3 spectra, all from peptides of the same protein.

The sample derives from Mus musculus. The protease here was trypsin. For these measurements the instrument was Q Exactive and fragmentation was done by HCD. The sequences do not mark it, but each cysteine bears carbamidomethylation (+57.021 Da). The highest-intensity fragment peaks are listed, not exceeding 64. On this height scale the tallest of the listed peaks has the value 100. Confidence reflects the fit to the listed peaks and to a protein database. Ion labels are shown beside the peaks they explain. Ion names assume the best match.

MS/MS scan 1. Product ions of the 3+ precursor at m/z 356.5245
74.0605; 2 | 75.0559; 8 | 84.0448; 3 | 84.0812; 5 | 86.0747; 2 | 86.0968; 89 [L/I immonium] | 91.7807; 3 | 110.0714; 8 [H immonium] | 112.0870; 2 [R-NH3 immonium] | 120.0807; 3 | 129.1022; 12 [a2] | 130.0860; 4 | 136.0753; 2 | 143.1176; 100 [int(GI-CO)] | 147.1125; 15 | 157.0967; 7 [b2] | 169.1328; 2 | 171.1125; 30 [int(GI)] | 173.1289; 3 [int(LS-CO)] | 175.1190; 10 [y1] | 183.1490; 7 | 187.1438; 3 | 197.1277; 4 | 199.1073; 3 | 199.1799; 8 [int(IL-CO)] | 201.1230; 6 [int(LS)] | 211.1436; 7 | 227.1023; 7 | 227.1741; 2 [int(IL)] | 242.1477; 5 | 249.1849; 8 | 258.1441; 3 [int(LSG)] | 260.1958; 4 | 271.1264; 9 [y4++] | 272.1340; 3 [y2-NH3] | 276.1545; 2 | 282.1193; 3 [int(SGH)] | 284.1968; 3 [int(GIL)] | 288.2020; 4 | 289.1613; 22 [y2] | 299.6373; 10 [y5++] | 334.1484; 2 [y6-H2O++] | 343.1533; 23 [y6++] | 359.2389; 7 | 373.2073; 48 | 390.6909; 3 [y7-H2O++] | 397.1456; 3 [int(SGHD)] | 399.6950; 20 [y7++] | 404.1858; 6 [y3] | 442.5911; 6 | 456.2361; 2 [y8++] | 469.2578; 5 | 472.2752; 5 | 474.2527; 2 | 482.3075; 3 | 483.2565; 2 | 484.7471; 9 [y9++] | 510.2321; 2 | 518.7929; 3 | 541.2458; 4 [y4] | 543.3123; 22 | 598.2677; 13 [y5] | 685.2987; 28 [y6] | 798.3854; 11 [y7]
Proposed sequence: VGILSGHDNR, 99%

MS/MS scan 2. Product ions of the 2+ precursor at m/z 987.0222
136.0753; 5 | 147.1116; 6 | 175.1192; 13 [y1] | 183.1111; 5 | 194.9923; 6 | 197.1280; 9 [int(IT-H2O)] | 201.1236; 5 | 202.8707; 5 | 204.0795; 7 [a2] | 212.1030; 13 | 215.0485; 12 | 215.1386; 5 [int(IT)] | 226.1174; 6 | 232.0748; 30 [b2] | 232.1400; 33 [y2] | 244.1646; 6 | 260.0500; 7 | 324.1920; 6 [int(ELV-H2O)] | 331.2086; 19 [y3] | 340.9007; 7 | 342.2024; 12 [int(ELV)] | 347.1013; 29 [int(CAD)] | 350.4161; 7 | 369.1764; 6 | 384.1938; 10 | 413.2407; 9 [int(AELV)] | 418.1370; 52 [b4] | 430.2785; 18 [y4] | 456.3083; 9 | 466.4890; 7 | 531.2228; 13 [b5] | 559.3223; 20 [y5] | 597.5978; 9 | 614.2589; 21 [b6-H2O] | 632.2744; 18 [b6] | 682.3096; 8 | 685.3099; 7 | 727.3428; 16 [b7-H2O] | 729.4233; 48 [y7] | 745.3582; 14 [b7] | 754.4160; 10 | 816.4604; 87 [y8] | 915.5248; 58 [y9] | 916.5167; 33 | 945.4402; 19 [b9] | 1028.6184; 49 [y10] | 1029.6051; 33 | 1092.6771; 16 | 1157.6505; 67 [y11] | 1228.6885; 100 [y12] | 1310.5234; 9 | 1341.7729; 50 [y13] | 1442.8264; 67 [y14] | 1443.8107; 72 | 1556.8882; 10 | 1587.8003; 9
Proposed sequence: ACADITLAELVSGLEVVGR, 98%

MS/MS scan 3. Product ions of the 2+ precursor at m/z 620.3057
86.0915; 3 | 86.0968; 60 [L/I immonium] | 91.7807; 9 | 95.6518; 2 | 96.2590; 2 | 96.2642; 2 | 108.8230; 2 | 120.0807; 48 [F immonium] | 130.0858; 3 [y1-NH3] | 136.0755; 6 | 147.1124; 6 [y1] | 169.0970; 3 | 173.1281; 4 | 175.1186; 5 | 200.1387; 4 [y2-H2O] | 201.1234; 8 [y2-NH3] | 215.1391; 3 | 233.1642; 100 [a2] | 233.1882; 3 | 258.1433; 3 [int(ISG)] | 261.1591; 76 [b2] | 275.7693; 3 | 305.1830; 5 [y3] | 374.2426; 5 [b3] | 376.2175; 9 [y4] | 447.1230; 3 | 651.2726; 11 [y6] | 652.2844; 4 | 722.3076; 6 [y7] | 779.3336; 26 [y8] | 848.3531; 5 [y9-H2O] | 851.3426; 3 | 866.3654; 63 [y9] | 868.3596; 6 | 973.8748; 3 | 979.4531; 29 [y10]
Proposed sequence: LFISGACDASAK, 99%

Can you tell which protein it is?
Guanine nucleotide-binding protein G(I)/G(S)/G(T) subunit beta-3 (Gnb3, Q61011).

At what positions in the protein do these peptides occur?
ACADITLAELVSGLEVVGR (24-42), LFISGACDASAK (198-209), VGILSGHDNR (305-314).

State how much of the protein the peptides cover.
12%, that is 41 of 340 residues.